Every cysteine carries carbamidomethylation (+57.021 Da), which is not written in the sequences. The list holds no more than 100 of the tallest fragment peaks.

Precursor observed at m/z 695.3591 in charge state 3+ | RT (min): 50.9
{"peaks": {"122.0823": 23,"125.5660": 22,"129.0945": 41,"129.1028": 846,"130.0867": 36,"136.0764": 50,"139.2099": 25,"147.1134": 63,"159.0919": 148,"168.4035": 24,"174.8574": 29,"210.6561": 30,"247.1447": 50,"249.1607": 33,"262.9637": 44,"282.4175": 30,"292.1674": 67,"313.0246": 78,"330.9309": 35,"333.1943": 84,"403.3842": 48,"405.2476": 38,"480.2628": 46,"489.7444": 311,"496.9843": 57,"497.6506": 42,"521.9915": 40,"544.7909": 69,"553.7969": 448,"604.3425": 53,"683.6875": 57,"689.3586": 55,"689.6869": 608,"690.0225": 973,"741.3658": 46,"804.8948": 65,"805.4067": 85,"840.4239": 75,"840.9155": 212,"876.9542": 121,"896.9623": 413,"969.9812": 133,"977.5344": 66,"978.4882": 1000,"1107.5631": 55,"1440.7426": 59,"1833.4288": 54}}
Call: KYLAQTSGKEPTWNFWK
ID confidence: high
Competing matches: none found
Modified residues: none
Monoisotopic mass: 2083.0527 Da
Bonds covered: 9 of 16
Organism: Homo sapiens
Precursor neutral mass: 2083.055 Da
Stretches of unproven order: K1-Y2, T6-K9, P11-N14
Peak labels: 147.11 -> y1+; 333.19 -> y2+; 480.26 -> y3+; 978.49 -> y7+; 489.74 -> y7++; 804.89 -> y13++; 840.42 -> y14++; 896.96 -> y15++; 292.17 -> b2+; 405.25 -> b3+; 604.34 -> b5+; 977.53 -> b9+; 553.80 -> b10++; 129.10 -> y1-H2O+; 130.09 -> y1-NH3+; 969.98 -> y16-NH3++; 544.79 -> b10-H2O++; 689.36 -> prec-H2O+++; 689.69 -> prec-NH3+++; 136.08 -> Imm-Y; 159.09 -> Imm-W; 690.02 -> prec-NH3+++ 13C

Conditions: Sample source (organism): Homo sapiens. Peptide fragmentation: HCD.